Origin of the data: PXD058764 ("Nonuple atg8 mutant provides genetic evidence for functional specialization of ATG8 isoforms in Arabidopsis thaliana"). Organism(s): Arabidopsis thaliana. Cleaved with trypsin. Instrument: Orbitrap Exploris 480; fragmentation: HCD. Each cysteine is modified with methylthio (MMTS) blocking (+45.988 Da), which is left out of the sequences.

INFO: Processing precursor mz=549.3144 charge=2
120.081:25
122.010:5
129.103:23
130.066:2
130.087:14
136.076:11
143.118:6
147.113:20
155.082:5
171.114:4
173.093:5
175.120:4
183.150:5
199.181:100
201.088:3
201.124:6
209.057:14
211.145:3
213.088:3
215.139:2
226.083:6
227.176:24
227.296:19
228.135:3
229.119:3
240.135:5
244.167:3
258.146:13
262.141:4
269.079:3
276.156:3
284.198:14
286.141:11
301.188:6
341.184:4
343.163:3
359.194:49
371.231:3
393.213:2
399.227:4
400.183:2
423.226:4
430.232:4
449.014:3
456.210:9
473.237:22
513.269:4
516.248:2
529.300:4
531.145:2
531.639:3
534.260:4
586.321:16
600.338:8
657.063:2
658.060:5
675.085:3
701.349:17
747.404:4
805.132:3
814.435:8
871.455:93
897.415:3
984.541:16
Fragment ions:
y1-H2O	129.103
y1-NH3	130.087
internal-IG-CO	143.118
y1	147.113
internal-IG	171.114
a2	199.181
internal-ID-CO	201.124
internal-PD	213.088
b2	227.176
internal-IN	228.135
internal-ID	229.119
y2	262.141
b3	284.198
internal-GID	286.141
y3-H2O	341.184
internal-DIN	343.163
y3	359.194
internal-IGID	399.227
y4-NH3	456.210
y4	473.237
y5	586.321
y6	701.349
y7	814.435
y8	871.455
y9	984.541
What it could be:
* IIGIDINPDK | almost certain
Precursor error: +1.3 ppm
Explained intensity: 70%
Cleavages seen: 9 of 9
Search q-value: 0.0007
Measured neutral mass: 1096.614 Da